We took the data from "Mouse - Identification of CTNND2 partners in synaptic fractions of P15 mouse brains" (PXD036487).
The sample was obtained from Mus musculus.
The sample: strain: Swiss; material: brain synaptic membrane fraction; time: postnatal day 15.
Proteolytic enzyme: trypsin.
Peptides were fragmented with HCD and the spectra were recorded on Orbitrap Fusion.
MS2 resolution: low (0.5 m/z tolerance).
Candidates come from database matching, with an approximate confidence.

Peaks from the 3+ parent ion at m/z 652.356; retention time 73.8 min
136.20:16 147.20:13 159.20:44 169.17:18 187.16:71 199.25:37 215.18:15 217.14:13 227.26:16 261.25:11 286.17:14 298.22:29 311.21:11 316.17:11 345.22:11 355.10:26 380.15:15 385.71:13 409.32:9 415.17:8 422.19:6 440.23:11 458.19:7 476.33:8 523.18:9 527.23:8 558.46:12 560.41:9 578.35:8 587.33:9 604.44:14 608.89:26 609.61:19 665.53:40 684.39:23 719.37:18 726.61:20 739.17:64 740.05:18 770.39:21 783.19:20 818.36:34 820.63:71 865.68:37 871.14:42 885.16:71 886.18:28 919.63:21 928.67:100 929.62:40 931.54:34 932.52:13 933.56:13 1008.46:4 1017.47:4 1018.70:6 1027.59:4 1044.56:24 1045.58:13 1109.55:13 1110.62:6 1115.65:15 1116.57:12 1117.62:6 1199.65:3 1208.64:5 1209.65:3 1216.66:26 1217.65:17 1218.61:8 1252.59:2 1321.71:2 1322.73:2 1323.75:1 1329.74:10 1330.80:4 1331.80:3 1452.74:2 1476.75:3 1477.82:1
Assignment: VSEYFLTALIVDKNTNK
P(correct): 99%
Elemental formula: C89H143N21O28
From protein: Cadherin-5 (Cdh5, P55284)
Protein's organism: Mus musculus
Stretches of unproven order: N14-T15
Labelled peaks: Y immonium 136.20; y1 147.20; a2 159.20; b2-H2O 169.17; b2 187.16; y2 261.25; b3-H2O 298.22; y8+++ 311.21; b3 316.17; y3-NH3 345.22; y4-H2O 458.19; y4 476.33; y9++ 523.18; y10++ 558.46; b10-H2O++ 560.41; y5-NH3 587.33; y5 604.44; y11++ 608.89; y12++ 665.53; y6 719.37; y13++ or b6 739.17; y7 818.36; y14++ 820.63; y15++ 885.16; y16-H2O++ 919.63; y16++ 928.67; y8 931.54; y8 isotope 932.52; y9-NH3 1027.59; y9 1044.56; y9 isotope 1045.58; y10 1115.65; y10 isotope 1116.57; y11-NH3 1199.65; y11 1216.66; y11 isotope 1217.65; y12 1329.74; y12 isotope 1330.80; y13 1476.75; y13 isotope 1477.82